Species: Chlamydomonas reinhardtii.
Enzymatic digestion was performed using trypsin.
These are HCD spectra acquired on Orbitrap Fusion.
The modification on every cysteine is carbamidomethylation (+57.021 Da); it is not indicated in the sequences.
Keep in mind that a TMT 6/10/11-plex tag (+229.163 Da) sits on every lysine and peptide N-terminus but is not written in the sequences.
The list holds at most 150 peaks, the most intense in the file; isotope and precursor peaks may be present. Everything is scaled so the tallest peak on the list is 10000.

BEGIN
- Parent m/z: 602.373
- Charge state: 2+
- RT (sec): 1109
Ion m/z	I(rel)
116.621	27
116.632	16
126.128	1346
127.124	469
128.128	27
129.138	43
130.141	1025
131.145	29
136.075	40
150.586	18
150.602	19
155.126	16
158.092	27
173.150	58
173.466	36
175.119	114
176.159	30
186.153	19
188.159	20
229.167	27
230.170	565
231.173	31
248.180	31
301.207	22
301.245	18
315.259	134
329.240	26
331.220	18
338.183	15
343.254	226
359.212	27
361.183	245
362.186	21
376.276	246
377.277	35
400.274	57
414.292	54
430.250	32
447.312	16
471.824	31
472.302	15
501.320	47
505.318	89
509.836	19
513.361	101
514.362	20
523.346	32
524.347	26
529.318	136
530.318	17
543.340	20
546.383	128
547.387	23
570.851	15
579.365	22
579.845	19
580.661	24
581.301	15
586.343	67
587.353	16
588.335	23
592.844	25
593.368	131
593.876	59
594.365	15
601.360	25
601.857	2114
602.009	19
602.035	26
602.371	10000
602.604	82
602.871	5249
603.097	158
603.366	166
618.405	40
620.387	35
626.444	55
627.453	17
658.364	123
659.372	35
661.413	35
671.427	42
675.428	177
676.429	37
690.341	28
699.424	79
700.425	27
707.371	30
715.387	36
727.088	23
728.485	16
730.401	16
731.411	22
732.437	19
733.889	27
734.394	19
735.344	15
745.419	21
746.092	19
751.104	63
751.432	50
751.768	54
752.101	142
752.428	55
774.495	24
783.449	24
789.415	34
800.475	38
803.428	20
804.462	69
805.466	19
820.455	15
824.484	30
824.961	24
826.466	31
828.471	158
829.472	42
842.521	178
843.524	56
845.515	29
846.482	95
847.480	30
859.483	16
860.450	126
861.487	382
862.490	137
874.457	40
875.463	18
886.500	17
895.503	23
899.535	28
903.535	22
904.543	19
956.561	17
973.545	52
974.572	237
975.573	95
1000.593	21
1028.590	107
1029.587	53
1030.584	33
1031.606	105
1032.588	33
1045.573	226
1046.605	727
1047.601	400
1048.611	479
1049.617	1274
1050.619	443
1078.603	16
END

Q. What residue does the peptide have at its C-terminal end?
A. K, that is, lysine.

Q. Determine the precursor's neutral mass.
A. 1202.731 Da, calculated as (m/z − 1.00728) × 2.

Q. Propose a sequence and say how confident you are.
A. LGEGLEK
Probability correct: 0.98
Also possible: none

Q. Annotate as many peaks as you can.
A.
* 126.13 = reporter
* 127.12 = reporter
* 128.13 = reporter
* 129.14 = reporter
* 130.14 = reporter
* 131.15 = reporter
* 230.17 = cleaved tag
* 231.17 = cleaved tag iso1
* 315.26 = a1
* 343.25 = b1
* 376.28 = y1
* 377.28 = y1 iso1
* 400.27 = b2
* 501.32 = a3
* 505.32 = y2
* 529.32 = b3
* 530.32 = b3 iso1
* 586.34 = b4
* 593.37 = prec-H2O^2
* 602.37 = prec^2
* 602.87 = prec^2 iso1
* 618.41 = y3
* 671.43 = a5
* 675.43 = y4
* 676.43 = y4 iso1
* 699.42 = b5
* 700.43 = b5 iso1
* 800.48 = a6
* 804.46 = y5
* 805.47 = y5 iso1
* 828.47 = b6
* 829.47 = b6 iso1
* 861.49 = y6
* 862.49 = y6 iso1

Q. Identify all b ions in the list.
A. b1, b2, b3, b4, b5 and b6.